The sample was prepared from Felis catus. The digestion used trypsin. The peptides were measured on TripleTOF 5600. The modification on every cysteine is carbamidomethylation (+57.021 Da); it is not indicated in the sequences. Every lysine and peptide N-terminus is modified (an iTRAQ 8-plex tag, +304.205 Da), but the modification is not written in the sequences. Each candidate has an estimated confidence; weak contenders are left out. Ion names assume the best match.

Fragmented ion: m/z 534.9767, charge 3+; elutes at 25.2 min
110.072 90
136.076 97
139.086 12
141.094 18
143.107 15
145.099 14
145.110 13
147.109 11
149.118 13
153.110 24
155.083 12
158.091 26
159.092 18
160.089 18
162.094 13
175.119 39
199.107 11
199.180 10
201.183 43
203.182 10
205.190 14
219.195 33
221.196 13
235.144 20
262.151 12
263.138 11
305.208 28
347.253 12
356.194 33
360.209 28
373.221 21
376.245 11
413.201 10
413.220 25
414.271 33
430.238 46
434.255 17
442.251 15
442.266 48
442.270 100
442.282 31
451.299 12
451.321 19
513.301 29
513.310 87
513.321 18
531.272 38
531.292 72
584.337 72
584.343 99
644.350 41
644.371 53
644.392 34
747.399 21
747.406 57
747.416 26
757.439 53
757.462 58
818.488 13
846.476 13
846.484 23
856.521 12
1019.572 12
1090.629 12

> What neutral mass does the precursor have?
Mass (neutral) 1601.908 Da, computed as (m/z − 1.00728) × 3.

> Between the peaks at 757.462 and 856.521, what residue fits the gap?
With a residue mass of 99.068, valine (V) matches the gap of 99.059.

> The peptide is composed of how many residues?
12 residues in total.

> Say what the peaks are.
  175.119 y1 +R
  373.221 y3 +PT
  430.238 y4 +G
  531.292 y5 +T
  644.371 y6 +L
  757.462 y7 +L
  856.521 y8 +V
  1019.572 y9 +Y
  1090.629 y10 +A
  442.270 b1 +H
  513.310 b2 +A
  584.343 b3 +A
  747.406 b4 +Y
  846.476 b5 +V
  158.091 y1-NH3
  356.194 y3-NH3
  413.220 y4-NH3
  414.271 a1
  155.083 GP internal
  199.107 PT internal
  235.144 YV-CO internal
  263.138 YV internal
  110.072 imm(H)
  136.076 imm(Y)

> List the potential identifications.
HAAYVLLTGPTR - confident, 99%

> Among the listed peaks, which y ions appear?
y1, y3, y4, y5, y6, y7, y8, y9 and y10.

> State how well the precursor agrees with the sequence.
Computed m/z 534.9805, giving -7.1 ppm error.